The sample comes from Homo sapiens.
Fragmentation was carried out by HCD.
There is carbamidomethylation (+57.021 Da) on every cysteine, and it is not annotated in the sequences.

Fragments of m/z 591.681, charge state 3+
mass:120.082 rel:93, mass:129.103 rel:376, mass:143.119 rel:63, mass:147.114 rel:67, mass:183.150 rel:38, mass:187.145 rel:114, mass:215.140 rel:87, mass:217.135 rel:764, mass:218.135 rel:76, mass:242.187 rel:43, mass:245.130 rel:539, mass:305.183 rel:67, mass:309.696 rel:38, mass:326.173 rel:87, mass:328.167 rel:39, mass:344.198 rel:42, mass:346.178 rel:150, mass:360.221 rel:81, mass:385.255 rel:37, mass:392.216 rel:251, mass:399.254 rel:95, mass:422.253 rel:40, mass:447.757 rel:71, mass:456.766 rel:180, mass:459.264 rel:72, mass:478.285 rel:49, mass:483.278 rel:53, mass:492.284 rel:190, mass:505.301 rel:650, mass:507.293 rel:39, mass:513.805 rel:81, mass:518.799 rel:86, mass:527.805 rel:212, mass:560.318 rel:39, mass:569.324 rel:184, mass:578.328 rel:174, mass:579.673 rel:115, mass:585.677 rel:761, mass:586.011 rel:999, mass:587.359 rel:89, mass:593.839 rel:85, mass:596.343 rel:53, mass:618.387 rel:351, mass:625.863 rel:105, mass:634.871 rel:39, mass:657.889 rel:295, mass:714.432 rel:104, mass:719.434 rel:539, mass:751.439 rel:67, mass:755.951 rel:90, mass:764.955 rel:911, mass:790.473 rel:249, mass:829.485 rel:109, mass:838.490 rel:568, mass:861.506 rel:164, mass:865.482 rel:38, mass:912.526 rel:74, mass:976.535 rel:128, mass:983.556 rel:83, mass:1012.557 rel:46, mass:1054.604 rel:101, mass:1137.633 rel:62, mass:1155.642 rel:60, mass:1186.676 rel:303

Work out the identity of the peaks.
147.114 [y_1] | 305.183 [y_3] | 392.216 [y_4] | 505.301 [y_5] | 618.387 [y_6] | 309.696 [y_6^2] | 719.434 [y_7] | 360.221 [y_7^2] | 790.473 [y_8] | 861.506 [y_9] | 976.535 [y_10] | 1186.676 [y_12] | 593.839 [y_12^2] | 657.889 [y_13^2] | 714.432 [y_14^2] | 764.955 [y_15^2] | 838.490 [y_16^2] | 245.130 [b_2] | 346.178 [b_3] | 459.264 [b_4] | 587.359 [b_5] | 399.254 [b_7^2] | 912.526 [b_8] | 456.766 [b_8^2] | 983.556 [b_9] | 492.284 [b_9^2] | 1054.604 [b_10] | 527.805 [b_10^2] | 1155.642 [b_11] | 578.328 [b_11^2] | 634.871 [b_12^2] | 129.103 [y_1-H2O] | 422.253 [y_9-H2O^2] | 755.951 [y_15-H2O^2] | 829.485 [y_16-H2O^2] | 328.167 [b_3-H2O] | 447.757 [b_8-H2O^2] | 483.278 [b_9-H2O^2] | 518.799 [b_10-H2O^2] | 1137.633 [b_11-H2O] | 569.324 [b_11-H2O^2] | 625.863 [b_12-H2O^2] | 217.135 [a_2] | 585.677 [p-H2O^3] | 187.145 [int. TI-CO] | 215.140 [int. TI] | 242.187 [int. IK] | 326.173 [int. PLD] | 120.082 [Imm-F] | 586.011 [p-H2O^3 isotope]

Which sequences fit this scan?
PFTIKPLDAATIISSAK
Chance of being right: 99%
Competing matches: none found

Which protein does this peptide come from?
Transketolase-like protein 2 (TKTL2, Q9H0I9), residues 538 to 554.